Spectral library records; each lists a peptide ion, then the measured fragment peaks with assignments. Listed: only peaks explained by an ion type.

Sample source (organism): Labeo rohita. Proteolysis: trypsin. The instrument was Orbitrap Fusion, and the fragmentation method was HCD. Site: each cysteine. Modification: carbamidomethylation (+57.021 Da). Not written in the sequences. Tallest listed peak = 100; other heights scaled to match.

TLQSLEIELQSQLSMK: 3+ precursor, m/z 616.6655
(187.143 100) = a2+
(693.354 95) = y6+
(934.491 64) = y8+
(147.112 63) = y1+
(821.408 54) = y7+
(215.137 53) = b2+
(804.388 50) = y7-NH3+
(365.181 39) = y3+
(102.054 33) = imm(E)
(130.085 25) = y1-NH3+
(101.070 25) = imm(Q)
(129.101 24) = y1-H2O+
(478.268 23) = y4+
(672.351 20) = b6+
(278.151 18) = y2+
(343.194 17) = b3+
Confidence: 0.99

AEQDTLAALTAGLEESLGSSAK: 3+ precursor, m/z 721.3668
(1077.542 100) = y11+
(907.424 87) = y9+
(449.232 68) = y5+
(201.085 53) = b2+
(778.395 50) = y8+
(649.341 44) = y7+
(173.090 40) = a2+
(1148.561 40) = y12+
(729.330 38) = b7+
(147.112 37) = y1+
(102.054 35) = imm(E)
(800.374 28) = b8+
(305.177 28) = y3+
Confidence: 0.99